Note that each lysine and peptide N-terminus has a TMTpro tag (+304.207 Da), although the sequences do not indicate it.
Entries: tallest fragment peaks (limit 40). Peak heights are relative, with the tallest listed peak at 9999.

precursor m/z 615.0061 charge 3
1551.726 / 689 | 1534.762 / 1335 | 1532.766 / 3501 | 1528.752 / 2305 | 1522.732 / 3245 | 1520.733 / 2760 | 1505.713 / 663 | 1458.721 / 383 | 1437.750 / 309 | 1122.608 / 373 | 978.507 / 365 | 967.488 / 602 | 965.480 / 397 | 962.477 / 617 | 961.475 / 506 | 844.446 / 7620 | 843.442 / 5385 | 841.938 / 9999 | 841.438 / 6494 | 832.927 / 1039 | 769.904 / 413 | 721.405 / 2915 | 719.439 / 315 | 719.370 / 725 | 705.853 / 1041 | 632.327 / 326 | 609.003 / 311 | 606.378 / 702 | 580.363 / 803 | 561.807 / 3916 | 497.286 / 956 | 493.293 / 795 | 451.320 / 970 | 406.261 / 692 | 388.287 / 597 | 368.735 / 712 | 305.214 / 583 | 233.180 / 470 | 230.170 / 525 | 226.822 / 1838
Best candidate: TSLDEQEREK
Confidence in the match: 0.99
Other possibilities: none found
PTMs: only the fixed ones; Elemental formula: C65[13C]14H133N17[15N]4O28; Intensity explained: 23%; Bonds covered: 9 of 9; Precursor neutral mass: 1841.996 Da; Residues the ladder does not order: none
Identified fragments:
  305.214 whole tag
  368.735 y3++
  406.261 b1
  451.320 y1
  493.293 b2
  497.286 y5++
  561.807 y6++
  580.363 y2
  606.378 b3
  609.003 parent-H2O+++
  632.327 b8++
  719.439 y3-NH3
  721.405 b4
  961.475 b6-NH3
  978.507 b6
  1122.608 y6
  1437.750 y9

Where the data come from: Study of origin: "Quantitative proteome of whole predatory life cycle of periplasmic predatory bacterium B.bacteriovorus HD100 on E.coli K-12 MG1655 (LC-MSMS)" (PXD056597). Biological source: Bdellovibrio bacteriovorus HD100. Recorded for this sample: strain: HD100 and K-12 MG1655; material: cell pellet; genotype: wild type; medium: Ca/HEPES buffer. The proteins were cleaved with trypsin. Acquisition instrument: Orbitrap Fusion Lumos.